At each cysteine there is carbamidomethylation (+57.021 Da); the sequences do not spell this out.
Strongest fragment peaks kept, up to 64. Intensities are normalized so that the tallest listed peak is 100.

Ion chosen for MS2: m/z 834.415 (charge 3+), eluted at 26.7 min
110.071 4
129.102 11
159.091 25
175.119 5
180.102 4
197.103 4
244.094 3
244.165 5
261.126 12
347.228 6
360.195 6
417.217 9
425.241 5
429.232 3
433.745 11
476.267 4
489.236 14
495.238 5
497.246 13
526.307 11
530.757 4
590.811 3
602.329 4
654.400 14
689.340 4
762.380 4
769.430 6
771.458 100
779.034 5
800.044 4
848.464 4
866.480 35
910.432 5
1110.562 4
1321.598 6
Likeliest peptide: GRPGEPPAASSAAGDAGWPN(deam)KHTLR (fairly confident)
Mods: deamidation on N20; Chemical formula: C107H165N35O35; Intensity explained: 46%; Cleavages seen: 9 of 24; Order not shown by the fragments: G1-E5, P6-A8, S10-D15, A16-W18, H22-L24
Interpreted peaks:
mz,ion
110.07,Imm-H
159.09,Imm-W
175.12,y1
197.10,b2-NH3
244.09,int(AGD)
417.22,b9++
433.75,y7++
495.24,b11-H2O++
497.25,b5
526.31,y4
530.76,b12-H2O++
590.81,y10++
654.40,y5
762.38,b8
769.43,y6
848.46,y7-H2O
866.48,y7
1321.60,b15

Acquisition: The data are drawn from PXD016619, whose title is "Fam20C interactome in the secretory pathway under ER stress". Sample organism: Homo sapiens. Recorded for this sample: strain: HepG2; material: cells; genotype: FLAG-tagged Fam20C overexpression; extract: anti-FLAG immunoprecipitation, in-gel digest. Cleavage enzyme: trypsin. Which instrument and fragmentation? Q Exactive and HCD.